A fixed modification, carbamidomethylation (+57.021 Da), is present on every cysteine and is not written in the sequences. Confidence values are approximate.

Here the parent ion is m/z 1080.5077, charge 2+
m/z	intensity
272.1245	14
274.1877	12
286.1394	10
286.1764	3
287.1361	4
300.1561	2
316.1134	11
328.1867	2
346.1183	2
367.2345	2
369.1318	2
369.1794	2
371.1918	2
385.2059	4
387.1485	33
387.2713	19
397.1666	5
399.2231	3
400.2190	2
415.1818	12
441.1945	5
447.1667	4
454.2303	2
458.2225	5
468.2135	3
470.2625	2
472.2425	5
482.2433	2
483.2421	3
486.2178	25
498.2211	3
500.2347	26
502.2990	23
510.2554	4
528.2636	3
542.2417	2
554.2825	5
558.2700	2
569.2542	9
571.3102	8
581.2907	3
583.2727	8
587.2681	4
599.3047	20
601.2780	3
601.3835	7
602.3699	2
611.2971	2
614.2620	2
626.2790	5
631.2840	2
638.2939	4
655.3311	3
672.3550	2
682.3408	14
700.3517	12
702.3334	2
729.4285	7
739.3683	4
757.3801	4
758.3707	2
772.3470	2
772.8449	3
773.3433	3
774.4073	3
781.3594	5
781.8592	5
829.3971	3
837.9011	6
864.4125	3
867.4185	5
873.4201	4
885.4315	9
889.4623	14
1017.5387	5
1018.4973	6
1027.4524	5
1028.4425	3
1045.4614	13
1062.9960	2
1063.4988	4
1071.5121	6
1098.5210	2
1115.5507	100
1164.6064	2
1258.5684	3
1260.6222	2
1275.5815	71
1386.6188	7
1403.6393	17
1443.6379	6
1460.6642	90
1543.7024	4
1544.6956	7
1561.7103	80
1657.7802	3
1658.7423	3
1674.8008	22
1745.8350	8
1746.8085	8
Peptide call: VDAEALTGQCPECQVDLVR [99%]
Modified residues: only the fixed ones; Precursor error: +1.0 ppm; Explained intensity: 83%; Backbone bonds with an ion: 14 of 18; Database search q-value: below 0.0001; Neutral mass: 2159.001 Da; Order not shown by the fragments: V1-A3, Q14-V15, V18-R19
Interpreted peaks: AEA internal 272.1245, y2 274.1877, b3 286.1394, ALT internal 286.1764, TGQ internal 287.1361, DAE internal 316.1134, VDL internal 328.1867, GQC internal 346.1183, AEAL internal 385.2059, DAEA internal 387.1485, y3 387.2713, LTGQ internal 400.2190, b4 415.1818, TGQC internal 447.1667, a5 458.2225, b5-H2O 468.2135, b5 486.2178, y4 502.2990, a6 571.3102, b6-H2O 581.2907, b6 599.3047, PECQV internal 614.2620, y10^2+ 638.2939, a7 672.3550, b7-H2O 682.3408, b7 700.3517, y6 729.4285, b8-H2O 739.3683, b8 757.3801, y13-H2O^2+ 772.3470, y13-NH3^2+ 772.8449, y13-NH3^2+ iso1 773.3433, y13^2+ 781.3594, y13^2+ iso1 781.8592, y14^2+ 837.9011, y15-H2O^2+ 864.4125, b9-H2O 867.4185, y15^2+ 873.4201, b9 885.4315, y7 889.4623, y8 1018.4973, b10-H2O 1027.4524, b10-NH3 1028.4425, b10 1045.4614, precursor-H2O^2+ 1071.5121, y9-NH3 1098.5210, y9 1115.5507, y10-NH3 1258.5684, y10 1275.5815, y11-NH3 1386.6188, y11 1403.6393, y12-NH3 1443.6379, y12 1460.6642, y13-H2O 1543.7024, y13-NH3 1544.6956, y13 1561.7103, y14-NH3 1657.7802, y14 1674.8008, y15 1745.8350

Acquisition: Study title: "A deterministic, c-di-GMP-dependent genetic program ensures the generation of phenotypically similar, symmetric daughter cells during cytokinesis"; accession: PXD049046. This one is from Myxococcus xanthus. Experimental condition: material: cells; treatment: biotin 100 µM and cephalexin 35 µg/ml; time: 4 h; medium: 1% CTT liquid medium; extract: streptavidin enrichment of biotinylated proteins, on-bead tryptic digest. The sample was digested using trypsin. Acquisition details: instrument Orbitrap Exploris 480, fragmentation HCD.